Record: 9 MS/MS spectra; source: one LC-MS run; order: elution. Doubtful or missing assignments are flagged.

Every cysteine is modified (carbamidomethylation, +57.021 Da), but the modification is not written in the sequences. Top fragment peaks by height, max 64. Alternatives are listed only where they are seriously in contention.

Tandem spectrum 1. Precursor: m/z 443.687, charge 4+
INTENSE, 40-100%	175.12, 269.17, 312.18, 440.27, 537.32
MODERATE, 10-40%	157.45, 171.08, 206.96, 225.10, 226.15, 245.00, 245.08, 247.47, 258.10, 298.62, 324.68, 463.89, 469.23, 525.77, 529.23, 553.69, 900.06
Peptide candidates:
1. M[Oxidation]HDSHLS[Phospho]SDEPKHR [0.55]
2. M[Oxidation]HDSHLSS[Phospho]DEPKHR [0.45]
Neutral mass: 1770.719 Da
Identified fragments for the leading candidate: y2 at 312.18 | y4²⁺ at 269.17 | y3 at 440.27 | y1 at 175.12 | y4 at 537.32 | y5-H2O²⁺ at 324.68 | y8-H3PO4²⁺ at 469.23 | int PK at 226.15 | int DE at 245.08 | int SH at 225.10 | y9-H3PO4²⁺ at 525.77 | b9²⁺ at 553.69

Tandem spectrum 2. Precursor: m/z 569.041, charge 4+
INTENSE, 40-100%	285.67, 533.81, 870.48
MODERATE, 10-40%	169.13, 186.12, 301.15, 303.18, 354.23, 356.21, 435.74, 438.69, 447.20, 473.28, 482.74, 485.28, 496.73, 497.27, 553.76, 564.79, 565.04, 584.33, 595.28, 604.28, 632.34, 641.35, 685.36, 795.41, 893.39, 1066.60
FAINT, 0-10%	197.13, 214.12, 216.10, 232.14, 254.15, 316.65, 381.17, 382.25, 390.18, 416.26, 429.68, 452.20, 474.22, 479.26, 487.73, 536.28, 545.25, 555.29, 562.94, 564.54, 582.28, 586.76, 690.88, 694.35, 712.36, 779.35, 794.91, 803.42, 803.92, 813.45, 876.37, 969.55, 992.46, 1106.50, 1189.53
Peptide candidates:
1. VM[Oxidation]ATFTEFYTTLLGFVNFR [0.35]
Neutral mass: 2272.135 Da
Identified fragments: y9²⁺ at 533.81 | y10²⁺ at 584.33 | p-NH3⁴⁺ at 564.79 | y9 at 1066.60 | y13-NH3²⁺ at 795.41 | p-NH3⁴⁺ M+1 at 565.04 | p-H2O⁴⁺ at 564.54 | y13²⁺ at 803.92 | b10-H2O at 1189.53 | y13-H2O²⁺ at 794.91 | b3-CH4SO at 254.15 | b9 at 1106.50

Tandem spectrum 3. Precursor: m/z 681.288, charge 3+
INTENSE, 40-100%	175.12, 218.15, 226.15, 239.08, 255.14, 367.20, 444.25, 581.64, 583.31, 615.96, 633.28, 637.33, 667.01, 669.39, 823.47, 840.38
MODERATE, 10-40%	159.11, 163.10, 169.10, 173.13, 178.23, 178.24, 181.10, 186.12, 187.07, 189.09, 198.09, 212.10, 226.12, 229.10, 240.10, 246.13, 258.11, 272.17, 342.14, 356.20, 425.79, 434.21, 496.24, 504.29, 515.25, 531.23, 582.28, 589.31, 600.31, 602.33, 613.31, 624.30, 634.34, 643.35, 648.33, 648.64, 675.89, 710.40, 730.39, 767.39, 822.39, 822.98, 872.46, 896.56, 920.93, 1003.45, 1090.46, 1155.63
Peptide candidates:
1. GSSQPNLS[Phospho]TSYSEQEYGK [0.30]
2. GSS[Phospho]QPNLSTSYSEQEYGK [0.25]
3. GS[Phospho]SQPNLSTSYSEQEYGK [0.15]
4. GSSQPNLST[Phospho]SYSEQEYGK [0.05]
Neutral mass: 2040.842 Da
Identified fragments for the leading candidate: y7 at 840.38 | y3 at 367.20 | p-H3PO4³⁺ at 648.64 | y8 at 1003.45 | y5 at 624.30 | y9 at 1090.46 | b4-H2O at 342.14 | y4 at 496.24 | y2-H2O at 186.12

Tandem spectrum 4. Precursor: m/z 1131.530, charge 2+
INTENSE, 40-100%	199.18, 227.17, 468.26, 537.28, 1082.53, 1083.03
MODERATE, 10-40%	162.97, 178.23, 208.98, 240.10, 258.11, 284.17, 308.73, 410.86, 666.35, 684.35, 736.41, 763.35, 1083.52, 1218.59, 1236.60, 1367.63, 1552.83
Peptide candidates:
1. LLEQEALMEQQDAKS[Phospho]PSHK [0.95]
Monoisotopic mass: 2261.0399 Da | Matched intensity: 60% | Neutral mass: 2261.045 Da
Identified fragments: y5-H3PO4 at 537.28 | y4 at 468.26 | a2 at 199.18 | b2 at 227.17 | y12-H3PO4 at 1367.63 | int EQ-H2O at 240.10 | int EQ at 258.11 | y7-H3PO4 at 736.41 | y11-H3PO4 at 1236.60 | b6-H2O at 666.35 | y6 at 763.35 | y2 at 284.17

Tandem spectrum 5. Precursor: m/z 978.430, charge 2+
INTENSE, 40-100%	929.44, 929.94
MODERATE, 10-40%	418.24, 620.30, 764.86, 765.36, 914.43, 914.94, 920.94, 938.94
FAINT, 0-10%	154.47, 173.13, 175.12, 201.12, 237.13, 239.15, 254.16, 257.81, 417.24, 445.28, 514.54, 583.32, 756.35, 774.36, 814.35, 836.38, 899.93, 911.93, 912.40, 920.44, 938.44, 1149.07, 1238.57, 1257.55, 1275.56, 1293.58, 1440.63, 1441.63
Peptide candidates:
1. SLEPRPWSS[Phospho]TDSDGSVR [0.50]
2. SLEPRPWS[Phospho]STDSDGSVR [0.35]
Neutral mass: 1954.845 Da
Identified fragments for the leading candidate: p-H3PO4²⁺ at 929.44 | y4 at 418.24 | y14-H3PO4²⁺ M+1 at 765.36 | y6 at 620.30 | y14-H3PO4²⁺ at 764.86 | y1 at 175.12 | y12-H3PO4 at 1275.56 | b5 at 583.32 | b11-H3PO4 at 1238.57 | y8 at 836.38 | b2 at 201.12 | a2 at 173.13 | b13-H3PO4 at 1440.63

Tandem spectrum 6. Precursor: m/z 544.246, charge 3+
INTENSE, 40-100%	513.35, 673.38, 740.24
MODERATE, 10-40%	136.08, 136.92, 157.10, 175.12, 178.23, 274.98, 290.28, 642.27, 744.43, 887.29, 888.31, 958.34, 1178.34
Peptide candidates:
1. RDS[Phospho]WDFACPLKR [0.90]
Monoisotopic mass: 1629.7123 Da | Matched intensity: 67% | Neutral mass: 1629.716 Da
Identified fragments: y4 at 513.35 | b5 at 740.24 | y5 at 673.38 | y1 at 175.12 | b6 at 887.29 | b5-H3PO4 at 642.27 | b7 at 958.34 | y6 at 744.43

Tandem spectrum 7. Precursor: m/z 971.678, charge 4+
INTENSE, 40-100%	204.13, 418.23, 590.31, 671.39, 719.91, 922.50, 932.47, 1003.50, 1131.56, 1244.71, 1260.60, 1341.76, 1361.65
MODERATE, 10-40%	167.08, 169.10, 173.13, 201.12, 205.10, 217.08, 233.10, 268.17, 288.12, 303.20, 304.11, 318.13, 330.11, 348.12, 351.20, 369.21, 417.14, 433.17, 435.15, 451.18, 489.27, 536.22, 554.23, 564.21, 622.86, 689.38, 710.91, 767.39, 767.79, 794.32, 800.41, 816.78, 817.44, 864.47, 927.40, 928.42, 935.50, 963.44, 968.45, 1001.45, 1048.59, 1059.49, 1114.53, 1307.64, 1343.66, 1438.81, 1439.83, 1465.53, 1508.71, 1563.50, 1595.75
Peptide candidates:
1. TVSET[Phospho]PAVPPVS[Phospho]EDEDDDDDATPPPVIAPRPEHTK [0.35]
2. TVSET[Phospho]PAVPPVSEDEDDDDDAT[Phospho]PPPVIAPRPEHTK [0.25]
3. TVS[Phospho]ETPAVPPVS[Phospho]EDEDDDDDATPPPVIAPRPEHTK [0.15]
4. TVS[Phospho]ETPAVPPVSEDEDDDDDAT[Phospho]PPPVIAPRPEHTK [0.10]
Neutral mass: 3882.683 Da
Identified fragments for the leading candidate: y13²⁺ at 719.91 | y12²⁺ at 671.39 | y12 at 1341.76 | y11 at 1244.71 | y11²⁺ at 622.86 | b8-H3PO4 at 767.39 | y8 at 935.50 | y9 at 1048.59 | a2 at 173.13 | y7 at 864.47 | y13-H2O²⁺ at 710.91 | int PAV at 268.17 | y13 M+1 at 1439.83 | y13 at 1438.81 | int DAT at 288.12 | b2 at 201.12

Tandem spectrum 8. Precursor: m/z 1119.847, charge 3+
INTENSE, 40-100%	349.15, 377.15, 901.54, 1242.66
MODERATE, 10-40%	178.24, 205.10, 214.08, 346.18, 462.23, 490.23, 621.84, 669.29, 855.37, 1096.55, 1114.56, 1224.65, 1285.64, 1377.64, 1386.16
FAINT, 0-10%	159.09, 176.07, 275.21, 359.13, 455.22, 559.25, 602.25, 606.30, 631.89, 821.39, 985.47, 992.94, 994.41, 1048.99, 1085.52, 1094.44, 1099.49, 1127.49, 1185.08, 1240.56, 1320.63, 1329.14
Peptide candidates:
1. SGS[Phospho]YLNSSINSAWSEHSLDPEDIRDELKK [0.35]
2. S[Phospho]GSYLNSSINSAWSEHSLDPEDIRDELKK [0.20]
3. SGSYLNS[Phospho]SINSAWSEHSLDPEDIRDELKK [0.10]
4. SGSYLNSS[Phospho]INSAWSEHSLDPEDIRDELKK [0.10]
Neutral mass: 3356.519 Da
Identified fragments for the leading candidate: y10 at 1242.66 | y7 at 901.54 | b4-H3PO4 at 377.15 | b5-H3PO4 at 490.23 | y10²⁺ at 621.84 | b3-H3PO4 at 214.08 | y10-H2O at 1224.65 | y20²⁺ at 1185.08 | imm W at 159.09 | y2 at 275.21

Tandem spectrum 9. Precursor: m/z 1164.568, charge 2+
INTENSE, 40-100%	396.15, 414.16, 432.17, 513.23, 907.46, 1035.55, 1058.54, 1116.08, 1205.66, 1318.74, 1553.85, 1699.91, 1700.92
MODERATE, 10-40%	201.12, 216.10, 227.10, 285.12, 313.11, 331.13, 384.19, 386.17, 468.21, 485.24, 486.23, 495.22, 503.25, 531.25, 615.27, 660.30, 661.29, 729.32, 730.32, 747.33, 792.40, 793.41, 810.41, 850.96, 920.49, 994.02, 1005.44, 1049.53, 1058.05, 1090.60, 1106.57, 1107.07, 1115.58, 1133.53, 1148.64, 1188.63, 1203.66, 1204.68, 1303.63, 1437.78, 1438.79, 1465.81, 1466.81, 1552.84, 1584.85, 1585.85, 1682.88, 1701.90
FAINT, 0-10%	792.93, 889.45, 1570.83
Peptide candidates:
1. ESNTVFSFLGLKPRPAS[Phospho]TAEP [0.65]
2. ESNTVFSFLGLKPRPAST[Phospho]AEP [0.30]
Neutral mass: 2327.121 Da
Identified fragments for the leading candidate: p-H3PO4²⁺ M+1 at 1116.08 | y9-H3PO4 at 907.46 | y12-H3PO4 at 1205.66 | b4-H2O at 414.16 | y16-H3PO4 M+1 at 1700.92 | b5-H2O at 513.23 | y15-H3PO4 M+1 at 1553.85 | y10-H3PO4 at 1035.55 | y16-H3PO4 at 1699.91 | b4 at 432.17 | y13-H3PO4 at 1318.74 | y15-H3PO4 at 1552.84 | p-H3PO4²⁺ at 1115.58 | y14-H3PO4 M+1 at 1466.81 | y14-H3PO4 at 1465.81 | b3-H2O at 313.11 | y9 at 1005.44 | b5 at 531.25 | y11-H3PO4 at 1148.64 | int NT at 216.10 | y12 at 1303.63 | b7-H2O at 747.33 | b20-H3PO4²⁺ at 1058.05 | y8-H3PO4 at 810.41 | y10 at 1133.53 | b6-H2O at 660.30 | y2-H2O at 227.10 | b3 at 331.13 | b6-NH3 at 661.29 | int TV at 201.12

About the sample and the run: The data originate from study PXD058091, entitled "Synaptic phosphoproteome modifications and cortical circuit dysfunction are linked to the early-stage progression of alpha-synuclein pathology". Species sampled: Mus musculus. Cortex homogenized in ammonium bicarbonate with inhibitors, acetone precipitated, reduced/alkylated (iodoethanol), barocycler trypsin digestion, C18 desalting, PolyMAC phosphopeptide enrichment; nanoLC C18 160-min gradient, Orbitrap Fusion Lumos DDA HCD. The protease used was trypsin. Run on Orbitrap Fusion Lumos, fragmented with HCD.